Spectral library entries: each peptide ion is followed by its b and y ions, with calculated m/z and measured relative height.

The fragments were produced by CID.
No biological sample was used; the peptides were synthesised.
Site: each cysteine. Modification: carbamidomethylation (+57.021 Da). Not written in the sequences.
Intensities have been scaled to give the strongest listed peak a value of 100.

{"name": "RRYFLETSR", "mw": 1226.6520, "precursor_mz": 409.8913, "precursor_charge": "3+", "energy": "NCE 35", "MZ": [1071.558, 966.516, 915.457, 865.468, 752.394, 736.425, 623.341, 605.325, 536.283, 527.277, 492.241, 483.761, 476.273, 458.232, 433.238, 368.716, 363.199, 313.210, 312.174, 303.166, 262.151, 238.640, 182.103, 175.119, 157.108], "I": [1, 1, 10, 1, 8, 1, 1, 23, 79, 46, 98, 38, 8, 3, 76, 16, 100, 13, 12, 9, 13, 12, 1, 41, 21], "ann": ["y8", "b7", "y7", "b6", "y6", "b5", "b4", "y5", "y8++", "b8++", "y4", "b7++", "b3", "y7++", "b6++", "b5++", "y3", "b2", "b4++", "y5++", "y2", "b3++", "y3++", "y1", "b2++"]}

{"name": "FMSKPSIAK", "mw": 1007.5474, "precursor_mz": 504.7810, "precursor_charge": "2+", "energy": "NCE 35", "MZ": [862.449, 861.486, 791.412, 730.446, 678.328, 643.414, 591.296, 515.319, 494.243, 431.728, 431.247, 418.266, 366.148, 365.727, 331.234, 322.211, 296.152, 279.116, 258.163, 218.150, 147.113], "I": [19, 10, 7, 100, 1, 10, 1, 34, 4, 32, 32, 9, 20, 20, 2, 1, 1, 15, 1, 5, 3], "ann": ["b8", "y8", "b7", "y7", "b6", "y6", "b5", "y5", "b4", "b8++", "y8++", "y4", "b3", "y7++", "y3", "y6++", "b5++", "b2", "y5++", "y2", "y1"]}

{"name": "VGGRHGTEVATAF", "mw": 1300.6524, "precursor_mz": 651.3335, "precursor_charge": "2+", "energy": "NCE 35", "MZ": [1202.591, 1145.570, 1136.581, 1088.548, 1065.544, 964.496, 932.447, 893.459, 795.388, 794.390, 738.367, 665.348, 637.319, 601.799, 573.289, 568.794, 564.300, 544.778, 533.275, 508.277, 507.279, 482.752, 447.233, 409.208, 397.699, 370.220, 338.171, 333.178, 237.123, 214.119], "I": [1, 1, 1, 1, 3, 20, 2, 21, 4, 12, 1, 2, 1, 3, 2, 100, 3, 1, 68, 3, 5, 42, 17, 3, 6, 2, 2, 1, 4, 1], "ann": ["y12", "y11", "b12", "y10", "b11", "b10", "y9", "b9", "y8", "b8", "y7", "b7", "y6", "y12++", "y11++", "b12++", "b6", "y10++", "b11++", "y5", "b5", "b10++", "b9++", "y4", "b8++", "b4", "y3", "b7++", "y2", "b3"]}

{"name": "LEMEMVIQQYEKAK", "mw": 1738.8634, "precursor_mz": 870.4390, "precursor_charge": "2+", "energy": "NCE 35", "MZ": [1593.765, 1522.728, 1497.744, 1394.633, 1366.703, 1265.590, 1237.661, 1106.620, 1102.527, 1007.552, 974.469, 894.468, 846.410, 813.897, 797.386, 766.409, 761.868, 749.376, 733.326, 683.855, 638.351, 634.258, 619.334, 553.814, 504.280, 503.217, 475.287, 447.738, 374.174, 346.245, 243.134], "I": [14, 4, 11, 11, 12, 9, 35, 57, 5, 99, 7, 50, 17, 11, 4, 29, 2, 100, 31, 11, 23, 13, 11, 2, 7, 20, 19, 1, 11, 11, 2], "ann": ["b13", "b12", "y12", "b11", "y11", "b10", "y10", "y9", "b9", "y8", "b8", "y7", "b7", "y13++", "b13++", "y6", "b12++", "y12++", "b6", "y11++", "y5", "b5", "y10++", "y9++", "y8++", "b4", "y4", "y7++", "b3", "y3", "b2"]}

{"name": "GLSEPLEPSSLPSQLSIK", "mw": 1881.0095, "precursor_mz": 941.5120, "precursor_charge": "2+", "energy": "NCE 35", "MZ": [1735.911, 1711.911, 1624.879, 1622.827, 1535.795, 1495.837, 1422.711, 1398.784, 1294.652, 1285.700, 1207.620, 1156.657, 1110.568, 1059.604, 997.484, 972.572, 910.452, 885.540, 856.459, 823.420, 812.943, 772.456, 748.422, 726.367, 675.404, 643.354, 597.324, 588.372, 530.306, 484.240, 460.313, 387.187, 347.229], "I": [1, 1, 1, 1, 2, 9, 1, 1, 1, 9, 1, 100, 9, 2, 2, 3, 1, 4, 2, 1, 2, 26, 26, 24, 1, 1, 2, 1, 1, 1, 1, 1, 1], "ann": ["b17", "y16", "y15", "b16", "b15", "y14", "b14", "y13", "b13", "y12", "b12", "y11", "b11", "y10", "b10", "y9", "b9", "y8", "y16++", "b8", "y15++", "y7", "y14++", "b7", "y6", "y12++", "b6", "y5", "y10++", "b5", "y4", "b4", "y3"]}

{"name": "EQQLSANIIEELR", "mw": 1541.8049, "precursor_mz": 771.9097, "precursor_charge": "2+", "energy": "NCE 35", "MZ": [1368.701, 1285.711, 1255.616, 1157.652, 1126.574, 1044.568, 997.531, 957.536, 886.499, 884.447, 707.388, 659.372, 657.320, 643.359, 586.283, 579.330, 546.288, 499.251, 479.272, 443.753, 417.246, 386.167, 288.203, 258.108], "I": [14, 15, 7, 34, 6, 100, 12, 56, 71, 5, 10, 68, 16, 18, 6, 3, 52, 11, 2, 2, 18, 13, 18, 3], "ann": ["b12", "y11", "b11", "y10", "b10", "y9", "b9", "y8", "y7", "b8", "y12++", "y5", "b6", "y11++", "b5", "y10++", "y4", "b4", "y8++", "y7++", "y3", "b3", "y2", "b2"]}

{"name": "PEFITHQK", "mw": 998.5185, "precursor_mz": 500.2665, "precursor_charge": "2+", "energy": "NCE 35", "MZ": [902.473, 853.420, 773.430, 725.362, 626.362, 588.303, 513.278, 487.255, 451.740, 427.214, 412.230, 387.219, 374.171, 363.184, 275.171, 257.143, 227.103, 147.113], "I": [13, 12, 100, 19, 27, 3, 28, 9, 6, 12, 11, 5, 22, 1, 9, 6, 41, 1], "ann": ["y7", "b7", "y6", "b6", "y5", "b5", "y4", "b4", "y7++", "b7++", "y3", "y6++", "b3", "b6++", "y2", "y4++", "b2", "y1"]}